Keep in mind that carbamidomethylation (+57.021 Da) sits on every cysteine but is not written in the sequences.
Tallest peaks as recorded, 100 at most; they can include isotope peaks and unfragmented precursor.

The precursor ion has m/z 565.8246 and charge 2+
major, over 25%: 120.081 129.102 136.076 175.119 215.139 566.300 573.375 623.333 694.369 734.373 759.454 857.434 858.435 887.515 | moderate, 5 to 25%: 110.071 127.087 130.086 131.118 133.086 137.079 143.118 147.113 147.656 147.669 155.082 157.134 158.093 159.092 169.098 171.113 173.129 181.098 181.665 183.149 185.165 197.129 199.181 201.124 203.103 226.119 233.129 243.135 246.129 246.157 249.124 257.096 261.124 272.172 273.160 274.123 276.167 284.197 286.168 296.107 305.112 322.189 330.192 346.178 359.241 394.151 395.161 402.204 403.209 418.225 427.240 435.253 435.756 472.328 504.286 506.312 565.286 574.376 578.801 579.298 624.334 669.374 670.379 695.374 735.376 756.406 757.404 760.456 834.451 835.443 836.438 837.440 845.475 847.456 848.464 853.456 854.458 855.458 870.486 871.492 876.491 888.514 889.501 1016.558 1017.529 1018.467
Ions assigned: y1 +R (175.119), y2 +T (276.167), y4 +ID (504.286), y6 +TE (734.373), y7 +L (847.456), b2 +LG (171.113), b3 +L (284.197), y1-NH3 (158.093), a2 (143.118), y6 M+1 (735.376), y7 M+1 (848.464)
Candidates, best first:
1. LGLLTEIDTR: highly likely
Mods: none
Error: +0.3 ppm
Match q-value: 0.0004
Source protein: Uncharacterized protein Rv1278 (Rv1278, P9WM41)
Measured neutral mass: 1129.635 Da
Order taken from the database: L1-G2, T5-E6, I7-D8
Further peaks fit a co-eluting peptide: LEQWTLLAR, 2+, precursor 565.32. Ions: b2 (243.135), y2 (246.157), y3 (359.241), y4 (472.328), y5 (573.375), y6 (759.454), y7 (887.515), y8 (1016.558)

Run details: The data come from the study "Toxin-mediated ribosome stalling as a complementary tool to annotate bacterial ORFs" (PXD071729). organism=Mycobacterium tuberculosis H37Rv. Protein cleavage by trypsin. Mass spectrometer used: Orbitrap Eclipse.